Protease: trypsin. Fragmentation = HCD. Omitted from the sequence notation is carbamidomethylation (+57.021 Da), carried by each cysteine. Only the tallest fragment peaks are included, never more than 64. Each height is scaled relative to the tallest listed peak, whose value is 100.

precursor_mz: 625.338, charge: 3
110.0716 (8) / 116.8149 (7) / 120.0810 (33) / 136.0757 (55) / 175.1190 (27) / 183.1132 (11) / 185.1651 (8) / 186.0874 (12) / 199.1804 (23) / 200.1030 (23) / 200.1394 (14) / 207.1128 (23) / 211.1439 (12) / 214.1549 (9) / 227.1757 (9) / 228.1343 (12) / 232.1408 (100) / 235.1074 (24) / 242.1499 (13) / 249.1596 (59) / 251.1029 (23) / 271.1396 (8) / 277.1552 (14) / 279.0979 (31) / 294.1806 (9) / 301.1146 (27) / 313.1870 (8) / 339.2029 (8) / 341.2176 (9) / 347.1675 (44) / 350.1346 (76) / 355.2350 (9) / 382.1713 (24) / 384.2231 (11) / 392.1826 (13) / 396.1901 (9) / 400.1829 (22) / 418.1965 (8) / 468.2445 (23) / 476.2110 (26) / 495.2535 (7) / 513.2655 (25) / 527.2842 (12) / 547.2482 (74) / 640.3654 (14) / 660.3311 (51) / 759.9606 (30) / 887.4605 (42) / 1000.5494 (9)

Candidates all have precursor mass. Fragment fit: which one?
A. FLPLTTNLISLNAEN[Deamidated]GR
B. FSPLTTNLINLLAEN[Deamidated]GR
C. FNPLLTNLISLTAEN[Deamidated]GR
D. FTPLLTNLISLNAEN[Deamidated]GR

Answer: B
Compare the matched b and y ions: 5 for A, 9 for B, 5 for C and 5 for D.

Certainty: 0.99
Ion assignments:
175.1190 y1
232.1408 y2
347.1675 y3
476.2110 y4
547.2482 y5
660.3311 y6
887.4605 y8
1000.5494 y9
235.1074 b2
207.1128 a2
341.2176 internal-NLI
527.2842 internal-PLTTN
640.3654 internal-PLTTNL
120.0810 imm. F